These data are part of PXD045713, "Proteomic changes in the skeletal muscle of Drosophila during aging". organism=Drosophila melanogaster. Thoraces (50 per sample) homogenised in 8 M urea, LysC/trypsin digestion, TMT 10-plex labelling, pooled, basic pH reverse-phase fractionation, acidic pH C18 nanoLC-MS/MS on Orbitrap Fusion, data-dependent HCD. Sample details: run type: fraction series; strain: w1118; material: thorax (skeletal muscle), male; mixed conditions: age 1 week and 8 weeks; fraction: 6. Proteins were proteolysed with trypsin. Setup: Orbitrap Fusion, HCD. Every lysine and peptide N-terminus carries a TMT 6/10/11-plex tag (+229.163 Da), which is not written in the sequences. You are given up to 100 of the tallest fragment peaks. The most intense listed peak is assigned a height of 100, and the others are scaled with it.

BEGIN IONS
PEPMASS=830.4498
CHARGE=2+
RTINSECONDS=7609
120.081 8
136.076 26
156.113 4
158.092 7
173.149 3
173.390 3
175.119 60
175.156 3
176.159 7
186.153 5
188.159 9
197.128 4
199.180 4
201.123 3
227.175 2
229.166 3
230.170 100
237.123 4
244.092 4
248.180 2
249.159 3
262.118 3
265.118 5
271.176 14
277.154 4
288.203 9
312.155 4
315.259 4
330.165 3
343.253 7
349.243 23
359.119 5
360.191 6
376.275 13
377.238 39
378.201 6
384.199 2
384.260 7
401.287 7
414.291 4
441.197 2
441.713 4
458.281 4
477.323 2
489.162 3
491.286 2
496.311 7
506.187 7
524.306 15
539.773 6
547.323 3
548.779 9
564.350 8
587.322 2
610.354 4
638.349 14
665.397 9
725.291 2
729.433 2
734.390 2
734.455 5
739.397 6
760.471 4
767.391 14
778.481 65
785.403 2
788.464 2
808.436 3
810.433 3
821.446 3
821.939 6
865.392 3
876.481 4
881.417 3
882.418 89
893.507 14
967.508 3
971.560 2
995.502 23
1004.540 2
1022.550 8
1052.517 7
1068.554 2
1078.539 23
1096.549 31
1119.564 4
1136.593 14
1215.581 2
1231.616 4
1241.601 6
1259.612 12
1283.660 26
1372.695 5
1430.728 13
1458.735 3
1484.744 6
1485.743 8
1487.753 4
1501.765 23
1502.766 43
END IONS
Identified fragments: 175.119 (y1 +R), 288.203 (y2 +L), 401.287 (y3 +L), 564.350 (y4 +Y), 665.397 (y5 +T), 778.481 (y6 +I), 893.507 (y7 +D), 1022.550 (y8 +E), 1136.593 (y9 +N), 1283.660 (y10 +F), 377.238 (b1 +F), 524.306 (b2 +F), 638.349 (b3 +N), 767.391 (b4 +E), 882.418 (b5 +D), 995.502 (b6 +I), 1096.549 (b7 +T), 1259.612 (b8 +Y), 1372.695 (b9 +L), 158.092 (y1-NH3), 271.176 (y2-NH3), 384.260 (y3-NH3), 547.323 (y4-NH3), 760.471 (y6-H2O), 876.481 (y7-NH3), 1004.540 (y8-H2O), 1119.564 (y9-NH3), 865.392 (b5-NH3), 1078.539 (b7-H2O), 1241.601 (b8-H2O), 349.243 (a1), 496.311 (a2), 610.354 (a3), 739.397 (a4), 967.508 (a6), 1068.554 (a7), 1231.616 (a8), 821.446 (precursor-H2O^2+), 821.939 (precursor-NH3^2+), 199.180 (LL-CO internal), 227.175 (LL internal), 237.123 (TY-CO internal), 244.092 (NE internal), 249.159 (YL-CO internal), 262.118 (FN internal), 265.118 (TY internal), 277.154 (YL internal), 312.155 (DIT-H2O internal), 330.165 (DIT internal), 359.119 (NED internal), 360.191 (ITY-H2O internal), 378.201 (ITY internal), 491.286 (ITYL internal), 506.187 (FNED internal), 120.081 (imm F), 136.076 (imm Y), 230.170 (cleaved tag)
Possible peptides:
* FFNEDITYLLR - very strong
Theoretical neutral mass: 1658.8871 Da | Precursor error: -1.2 ppm | Backbone bonds with an ion: 10 of 10 | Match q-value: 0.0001 | Source protein: SUMO-activating enzyme subunit (Uba2, Q7KJV6) | Location: 278-288 | Measured neutral mass: 1658.885 Da